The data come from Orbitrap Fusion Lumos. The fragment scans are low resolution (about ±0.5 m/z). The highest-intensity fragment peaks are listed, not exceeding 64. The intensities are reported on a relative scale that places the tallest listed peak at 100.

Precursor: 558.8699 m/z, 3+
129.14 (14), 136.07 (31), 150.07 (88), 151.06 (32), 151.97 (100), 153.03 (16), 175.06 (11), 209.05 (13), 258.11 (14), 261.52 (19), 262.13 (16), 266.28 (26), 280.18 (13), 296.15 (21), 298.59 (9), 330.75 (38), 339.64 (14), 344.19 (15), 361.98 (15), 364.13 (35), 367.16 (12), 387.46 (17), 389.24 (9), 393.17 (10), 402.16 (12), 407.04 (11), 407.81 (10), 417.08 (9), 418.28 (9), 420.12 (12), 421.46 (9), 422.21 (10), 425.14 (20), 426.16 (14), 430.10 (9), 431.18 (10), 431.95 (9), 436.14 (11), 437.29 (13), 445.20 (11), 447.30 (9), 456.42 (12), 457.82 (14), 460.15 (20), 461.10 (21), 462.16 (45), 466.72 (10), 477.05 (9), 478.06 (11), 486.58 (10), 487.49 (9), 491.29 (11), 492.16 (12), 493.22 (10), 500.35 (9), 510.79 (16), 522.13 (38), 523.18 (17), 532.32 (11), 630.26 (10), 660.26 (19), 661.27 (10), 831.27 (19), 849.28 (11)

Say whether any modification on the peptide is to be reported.
Yes: phosphorylation on S2, phosphorylation on S4 and phosphorylation on S11.

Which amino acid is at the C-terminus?
Arginine, R.

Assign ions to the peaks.
175.06 (y1 +R); 262.13 (y2 +S); 425.14 (y3 +Y); 522.13 (y4 +P); 417.08 (y7++ +GSS[+79.9663]); 296.15 (b2 +KS[+79.9663]); 462.16 (b4-H3PO4); 280.18 (b5-H3PO4++); 630.26 (b6-H3PO4); 344.19 (b7-H3PO4++); 393.17 (b3 or b7++); 136.07 (Y immonium); 523.18 (y4 13C)

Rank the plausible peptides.
1) KS[+79.9663]PS[+79.9663]PAGGGSS[+79.9663]PYSR | strong, 85%
2) KS[+79.9663]PS[+79.9663]PAGGGS[+79.9663]SPYSR | very weak, 15%
Too few site-determining ions to place the modification firmly.

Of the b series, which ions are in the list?
b2.

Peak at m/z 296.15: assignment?
Assignment for m/z 296.15: b2, i.e. the first 2 residues (KS), charge 1+.

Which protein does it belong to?
Cyclin-dependent kinase 13 (Cdk13, Q69ZA1), residues 340 to 354.

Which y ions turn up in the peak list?
y1, y2, y3, y4 and y7.